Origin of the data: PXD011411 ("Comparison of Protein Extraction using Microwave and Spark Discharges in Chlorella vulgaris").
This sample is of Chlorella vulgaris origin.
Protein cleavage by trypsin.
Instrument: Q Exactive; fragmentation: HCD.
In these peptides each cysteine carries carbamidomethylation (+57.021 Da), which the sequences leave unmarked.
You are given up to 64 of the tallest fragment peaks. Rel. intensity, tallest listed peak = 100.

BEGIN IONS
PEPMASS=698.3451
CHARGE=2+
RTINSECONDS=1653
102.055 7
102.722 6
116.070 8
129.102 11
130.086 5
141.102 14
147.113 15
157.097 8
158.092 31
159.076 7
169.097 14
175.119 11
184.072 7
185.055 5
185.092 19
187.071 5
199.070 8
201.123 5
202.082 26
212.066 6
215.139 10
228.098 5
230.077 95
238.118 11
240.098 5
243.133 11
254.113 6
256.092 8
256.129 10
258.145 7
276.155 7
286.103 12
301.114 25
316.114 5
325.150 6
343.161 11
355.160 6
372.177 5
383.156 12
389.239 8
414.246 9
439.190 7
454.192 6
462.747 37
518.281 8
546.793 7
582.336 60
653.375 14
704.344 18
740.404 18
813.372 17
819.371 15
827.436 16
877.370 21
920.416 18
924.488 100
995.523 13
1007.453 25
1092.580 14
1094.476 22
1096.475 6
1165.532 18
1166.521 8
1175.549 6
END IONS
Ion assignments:
175.119: y1
414.246: y4
582.336: y6
653.375: y7
740.404: y8
827.436: y9
924.488: y10
462.747: y10(2+)
995.523: y11
1092.580: y12
546.793: y12(2+)
158.092: y1-17
199.070: b2-18
286.103: b3-18
383.156: b4-18
454.192: b5-18
102.055: a1
238.118: internal SPA-18
256.129: internal SPA
343.161: internal SSPA
What it could be:
1. ESSPAPSSAPAPAAR, 0.99
Monoisotopic mass: 1394.6790 Da; Cleavages seen: 9 of 14; Source protein: Ribulose bisphosphate carboxylase/oxygenase activase, chloroplastic (D9Q98_010593, A0A9D4TQR6); Location: 695-709; Taxon: Chlorella vulgaris; Precursor neutral mass: 1394.676 Da; Order not fixed by the main ion series: E1-S3, P10-A11, P12-A14